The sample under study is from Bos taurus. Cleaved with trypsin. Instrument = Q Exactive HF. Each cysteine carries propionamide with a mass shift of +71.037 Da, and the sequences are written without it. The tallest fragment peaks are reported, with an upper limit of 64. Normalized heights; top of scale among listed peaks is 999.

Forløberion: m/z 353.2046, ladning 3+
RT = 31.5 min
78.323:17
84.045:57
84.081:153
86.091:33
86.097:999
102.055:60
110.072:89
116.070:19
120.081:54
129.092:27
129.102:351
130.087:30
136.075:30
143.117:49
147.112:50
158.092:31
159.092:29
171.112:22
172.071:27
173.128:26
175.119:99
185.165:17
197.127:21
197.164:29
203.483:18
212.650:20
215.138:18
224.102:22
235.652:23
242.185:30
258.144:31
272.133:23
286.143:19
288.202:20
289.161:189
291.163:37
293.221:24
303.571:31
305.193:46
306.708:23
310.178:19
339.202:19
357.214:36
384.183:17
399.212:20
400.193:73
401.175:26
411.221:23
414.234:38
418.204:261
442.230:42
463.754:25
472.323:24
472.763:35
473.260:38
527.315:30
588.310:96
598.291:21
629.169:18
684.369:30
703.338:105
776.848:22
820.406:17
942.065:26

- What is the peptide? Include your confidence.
  IKIN[Deamidated]GLENR
Estimated confidence: 99%

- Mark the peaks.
  - immonium L/I, 86.097
- y3, 418.204
- y2, 289.161
- immonium K-NH3, 84.081
- y6, 703.338
- y1, 175.119
- y5, 588.310
- y3-H2O, 400.193
- immonium E, 102.055
- immonium E-H2O, 84.045
- int. GL-CO, 143.117
- int. KIN[Deamidated]G, 414.234
- int. KIN[Deamidated], 357.214
- y8 2+, 472.763
- y1-NH3, 158.092
- b5, 527.315
- b2, 242.185
- y3-NH3, 401.175
- y8-H2O 2+, 463.754
- y2-NH3, 272.133
- b4 2+, 235.652
- int. GL, 171.112
- y5-NH3 2+, 286.143

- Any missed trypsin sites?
  The peptide has 1, after K2.

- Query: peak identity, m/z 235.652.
  The signal at m/z 235.652 corresponds to b4 2+, namely the first 4 residues (IKIN), charge 2+.

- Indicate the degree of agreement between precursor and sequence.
  Theoretical m/z = 353.2049, thus error = -0.7 ppm.